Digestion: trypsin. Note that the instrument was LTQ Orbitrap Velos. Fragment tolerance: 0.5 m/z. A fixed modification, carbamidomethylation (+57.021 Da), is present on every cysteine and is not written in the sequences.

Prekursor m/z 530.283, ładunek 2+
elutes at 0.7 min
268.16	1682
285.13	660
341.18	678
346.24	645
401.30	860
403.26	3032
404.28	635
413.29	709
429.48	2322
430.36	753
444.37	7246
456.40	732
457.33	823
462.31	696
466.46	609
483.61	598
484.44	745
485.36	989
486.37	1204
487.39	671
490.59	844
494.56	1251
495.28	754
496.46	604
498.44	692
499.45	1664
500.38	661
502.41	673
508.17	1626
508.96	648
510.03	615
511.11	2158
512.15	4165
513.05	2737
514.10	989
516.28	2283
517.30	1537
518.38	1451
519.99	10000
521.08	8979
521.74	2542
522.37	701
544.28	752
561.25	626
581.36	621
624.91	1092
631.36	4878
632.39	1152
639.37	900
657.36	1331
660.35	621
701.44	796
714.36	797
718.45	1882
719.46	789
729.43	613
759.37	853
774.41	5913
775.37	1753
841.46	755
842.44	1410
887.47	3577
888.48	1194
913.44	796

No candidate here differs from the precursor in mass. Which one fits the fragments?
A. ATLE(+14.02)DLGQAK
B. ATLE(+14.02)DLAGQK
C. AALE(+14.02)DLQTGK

The answer is ATLE(+14.02)DLGQAK, option A.

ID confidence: probable, 90%
Peaks accounted for: 346.24 y3; 403.26 y4; 516.28 y5; 631.36 y6; 774.41 y7; 887.47 y8; 444.37 y8++; 544.28 b5; 657.36 b6; 714.36 b7; 842.44 b8; 913.44 b9; 268.16 b3-H2O; 639.37 b6-H2O; 401.30 a4; 404.28 y4 13C; 632.39 y6 13C; 775.37 y7 13C; 888.48 y8 13C